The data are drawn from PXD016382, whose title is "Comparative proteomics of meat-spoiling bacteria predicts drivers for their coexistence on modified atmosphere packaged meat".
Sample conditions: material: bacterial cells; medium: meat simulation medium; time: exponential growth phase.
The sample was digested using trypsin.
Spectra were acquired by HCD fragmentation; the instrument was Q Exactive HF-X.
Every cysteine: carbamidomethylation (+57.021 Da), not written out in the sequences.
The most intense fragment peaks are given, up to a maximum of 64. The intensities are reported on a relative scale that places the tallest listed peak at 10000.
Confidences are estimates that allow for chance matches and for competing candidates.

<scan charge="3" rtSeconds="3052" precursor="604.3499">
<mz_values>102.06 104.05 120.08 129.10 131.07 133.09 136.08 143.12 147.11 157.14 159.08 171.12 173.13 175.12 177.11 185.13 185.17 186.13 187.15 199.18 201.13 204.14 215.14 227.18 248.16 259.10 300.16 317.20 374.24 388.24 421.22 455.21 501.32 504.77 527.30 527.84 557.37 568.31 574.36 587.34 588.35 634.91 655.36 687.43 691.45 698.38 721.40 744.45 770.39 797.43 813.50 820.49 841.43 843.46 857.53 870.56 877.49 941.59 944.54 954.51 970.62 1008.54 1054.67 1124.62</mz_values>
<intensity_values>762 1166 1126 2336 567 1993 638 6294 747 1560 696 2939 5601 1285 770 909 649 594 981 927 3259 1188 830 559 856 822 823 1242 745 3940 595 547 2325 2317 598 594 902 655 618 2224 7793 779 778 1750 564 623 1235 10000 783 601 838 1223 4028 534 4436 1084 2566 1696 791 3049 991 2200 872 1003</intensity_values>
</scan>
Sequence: NKGNLGAN[Deamidated]AILGVSIAAAR (confidence 95%)
Elemental formula: C77H135N25O25 | Calculated monoisotopic mass: 1810.0061 Da | Explained intensity: 63% | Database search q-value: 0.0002 | Protein: Enolase (eno, A0A1D2K5L8) | Species: Brochothrix thermosphacta | Order not shown by the fragments: N1-L5, G6-A7
Peaks accounted for: 744.45 y8, 588.35 y6, 143.12 int(LG-CO), 173.13 int(SI-CO), 857.53 y9, 841.43 b9, 388.24 y4, 201.13 int(SI), 954.51 b10, 171.12 int(LG), 501.32 y5, 687.43 y7, 157.14 int(AI-CO), 175.12 y1, 317.20 y3, 1124.62 b12, 970.62 y10, 199.18 int(IL-CO), 185.13 int(AI), 300.16 int(N[Deamidated]AI), 770.39 b8, 655.36 b7, 527.30 b5, 421.22 b9^2+, 186.13 int(KG), 227.18 int(IL)